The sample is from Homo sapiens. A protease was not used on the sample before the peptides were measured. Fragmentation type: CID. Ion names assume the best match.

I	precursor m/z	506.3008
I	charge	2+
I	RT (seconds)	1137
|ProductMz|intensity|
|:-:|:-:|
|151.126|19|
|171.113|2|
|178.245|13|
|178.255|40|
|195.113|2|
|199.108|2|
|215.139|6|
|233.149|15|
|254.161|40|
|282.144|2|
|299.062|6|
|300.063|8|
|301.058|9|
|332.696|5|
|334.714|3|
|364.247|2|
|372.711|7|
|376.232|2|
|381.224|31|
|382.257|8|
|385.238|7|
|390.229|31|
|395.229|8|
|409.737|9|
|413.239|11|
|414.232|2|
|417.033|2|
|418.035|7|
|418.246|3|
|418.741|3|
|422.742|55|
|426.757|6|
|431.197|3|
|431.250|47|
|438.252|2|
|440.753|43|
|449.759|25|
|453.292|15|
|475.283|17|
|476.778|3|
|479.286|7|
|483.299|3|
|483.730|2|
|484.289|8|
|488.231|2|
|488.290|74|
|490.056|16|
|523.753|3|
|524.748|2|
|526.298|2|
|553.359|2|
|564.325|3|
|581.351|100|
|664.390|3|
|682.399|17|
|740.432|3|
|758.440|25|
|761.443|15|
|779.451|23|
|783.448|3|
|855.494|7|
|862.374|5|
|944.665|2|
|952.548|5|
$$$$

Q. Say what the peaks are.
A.
233.149 → y2 +TL
431.250 → y4 +PT
758.440 → y7 +KAQ
855.494 → y8 +P
254.161 → b2 +RP
382.257 → b3 +K
453.292 → b4 +A
581.351 → b5 +Q
779.451 → b7 +PT
390.229 → b7²⁺
440.753 → b8²⁺ +T
215.139 → y2-H2O
413.239 → y4-H2O
740.432 → y7-H2O
364.247 → b3-H2O
564.325 → b5-NH3
761.443 → b7-H2O
381.224 → b7-H2O²⁺
553.359 → a5
171.113 → internal-PT-CO
199.108 → internal-PT

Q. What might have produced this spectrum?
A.
1. RPKAQPTTL (high)

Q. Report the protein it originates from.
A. Mediator of RNA polymerase II transcription subunit 27 (MED27, Q6P2C8), residues 147 to 155.